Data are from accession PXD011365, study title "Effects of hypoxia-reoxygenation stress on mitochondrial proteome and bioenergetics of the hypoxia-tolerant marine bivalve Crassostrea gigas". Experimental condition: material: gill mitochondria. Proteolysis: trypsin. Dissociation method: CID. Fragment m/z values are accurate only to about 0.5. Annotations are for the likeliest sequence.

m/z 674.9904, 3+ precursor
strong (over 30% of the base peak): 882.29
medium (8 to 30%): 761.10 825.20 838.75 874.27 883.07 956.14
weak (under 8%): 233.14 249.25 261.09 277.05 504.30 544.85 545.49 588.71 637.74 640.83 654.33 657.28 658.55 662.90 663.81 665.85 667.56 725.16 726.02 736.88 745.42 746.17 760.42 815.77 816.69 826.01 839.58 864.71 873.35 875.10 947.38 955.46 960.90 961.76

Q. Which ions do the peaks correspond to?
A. a2 = 233.14, b2 = 261.09, y11(2+) = 667.56, y12(2+) = 725.16, y13(2+) = 760.42, y6 = 761.10, y14-H2O(2+) = 815.77, y14(2+) = 825.20, b15(2+) = 874.27, y15(2+) = 882.29, y7 = 947.38, y16(2+) = 955.46

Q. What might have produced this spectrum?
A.
* LFNEADGVETWIDEKEK: strong